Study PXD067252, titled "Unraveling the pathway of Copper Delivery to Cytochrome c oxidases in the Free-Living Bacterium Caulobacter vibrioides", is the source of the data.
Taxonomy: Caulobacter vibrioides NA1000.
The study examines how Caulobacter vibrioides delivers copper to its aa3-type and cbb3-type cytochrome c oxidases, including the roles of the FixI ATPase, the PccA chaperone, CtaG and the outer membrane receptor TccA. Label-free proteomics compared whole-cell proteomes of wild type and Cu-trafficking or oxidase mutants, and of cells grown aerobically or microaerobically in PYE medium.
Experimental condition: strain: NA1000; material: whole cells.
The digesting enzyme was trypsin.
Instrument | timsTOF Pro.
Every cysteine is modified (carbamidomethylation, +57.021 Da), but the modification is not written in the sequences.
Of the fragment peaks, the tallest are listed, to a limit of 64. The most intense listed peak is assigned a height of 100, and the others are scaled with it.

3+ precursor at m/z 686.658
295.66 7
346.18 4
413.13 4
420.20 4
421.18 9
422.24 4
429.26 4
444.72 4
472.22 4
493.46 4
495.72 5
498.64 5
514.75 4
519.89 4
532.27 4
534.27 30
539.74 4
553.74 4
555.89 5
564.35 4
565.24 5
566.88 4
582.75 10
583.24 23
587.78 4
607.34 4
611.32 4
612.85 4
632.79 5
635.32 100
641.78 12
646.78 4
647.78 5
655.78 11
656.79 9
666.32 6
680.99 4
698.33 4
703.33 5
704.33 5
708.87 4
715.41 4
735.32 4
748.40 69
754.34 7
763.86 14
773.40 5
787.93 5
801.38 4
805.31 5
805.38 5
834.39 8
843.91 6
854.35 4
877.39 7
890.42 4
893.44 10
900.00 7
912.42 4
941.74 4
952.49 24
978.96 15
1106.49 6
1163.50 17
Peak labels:
421.18: y_3
534.27: y_4
635.32: y_5
748.40: y_6
952.49: y_8
978.96: y_17++
1106.49: b_10
553.74: b_10++
1163.50: b_11
655.78: b_12++
532.27: y_9-H2O++
834.39: y_14-H2O++
646.78: b_12-H2O++
703.33: b_13-H2O++
754.34: b_14-NH3++
346.18: int TLM
Proposed peptide: TGDVGRFDEEGFLTLMDR
P(correct): 90%
Elemental formula: C88H136N24O31S | Monoisotopic mass: 2056.9524 Da | Protein match: Long-chain-fatty-acid--CoA ligase (CCNA_03292, A0A0H3CCX6) | Location: 393-410 | Protein's organism: Caulobacter vibrioides | Precursor neutral mass: 2056.952 Da | Stretches of unproven order: G2-E10, M16-R18